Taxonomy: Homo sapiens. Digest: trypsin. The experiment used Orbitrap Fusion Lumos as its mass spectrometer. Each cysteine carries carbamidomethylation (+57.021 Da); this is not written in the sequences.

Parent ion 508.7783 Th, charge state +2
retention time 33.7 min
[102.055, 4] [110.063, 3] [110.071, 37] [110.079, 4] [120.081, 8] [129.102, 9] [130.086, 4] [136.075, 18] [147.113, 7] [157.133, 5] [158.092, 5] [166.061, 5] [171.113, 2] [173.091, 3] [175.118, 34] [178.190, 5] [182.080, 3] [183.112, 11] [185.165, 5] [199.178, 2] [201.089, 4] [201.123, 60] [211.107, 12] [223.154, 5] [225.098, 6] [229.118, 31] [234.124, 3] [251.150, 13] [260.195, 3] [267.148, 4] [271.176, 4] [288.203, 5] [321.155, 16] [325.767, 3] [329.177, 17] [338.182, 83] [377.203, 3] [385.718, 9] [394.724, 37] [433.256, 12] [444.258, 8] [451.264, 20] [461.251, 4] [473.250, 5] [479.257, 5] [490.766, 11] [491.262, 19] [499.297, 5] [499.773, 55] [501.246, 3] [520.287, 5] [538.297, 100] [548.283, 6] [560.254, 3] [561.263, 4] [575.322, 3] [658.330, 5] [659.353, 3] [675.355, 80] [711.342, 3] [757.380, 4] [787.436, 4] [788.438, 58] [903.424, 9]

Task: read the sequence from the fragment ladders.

Charge 2+ and m/z 508.7783 put the neutral mass of the precursor at 1015.542 Da.

Reading the y ions from the C-terminus, with water plus a proton (19.018) as the start:
y1 175.118: +156.100 = R
y2 288.203: +113.085 = L/I
y3 451.264: +163.061 = Y
y4 538.297: +87.033 = S
y5 675.355: +137.058 = H
y6 788.438: +113.083 = L/I
Mass difference, last y ion to MH+: 228.11 = a mass that would fit D + L/I, or E + V, or M + P

b ladder (N-terminus first), start = proton (1.007):
b2 229.118: +228.111 = a mass that would fit D + L/I, or E + V, or M + P
b4 479.257: +250.139 = a mass that would fit H + L/I

Partial sequence: (228.111 Da)LHSYLR. L stands for leucine or isoleucine, which have the same mass.

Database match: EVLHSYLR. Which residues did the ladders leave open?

EV weighs 228.111, for the gap of 228.111.
Peptide mass: 1015.545 Da (calculated).

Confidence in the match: confident
What each peak is: a1 = 102.055, H immonium = 110.071, Y immonium = 136.075, y1-NH3 = 158.092, y1 = 175.118, a2 = 201.123, b2-H2O = 211.107, int. LH-CO = 223.154, int. HS = 225.098, b2 = 229.118, int. LH = 251.150, y2-NH3 = 271.176, y2 = 288.203, y5-H2O^2+ = 329.177, y5^2+ = 338.182, y6-H2O^2+ = 385.718, y6^2+ = 394.724, y3-H2O = 433.256, y7^2+ = 444.258, y3 = 451.264, b4-H2O = 461.251, b4 = 479.257, p-H2O^2+ = 499.773, int. LHSY = 501.246, y4-H2O = 520.287, y4 = 538.297, b5-H2O = 548.283, y5-NH3 = 658.330, y5 = 675.355, b6-H2O = 711.342, y6 = 788.438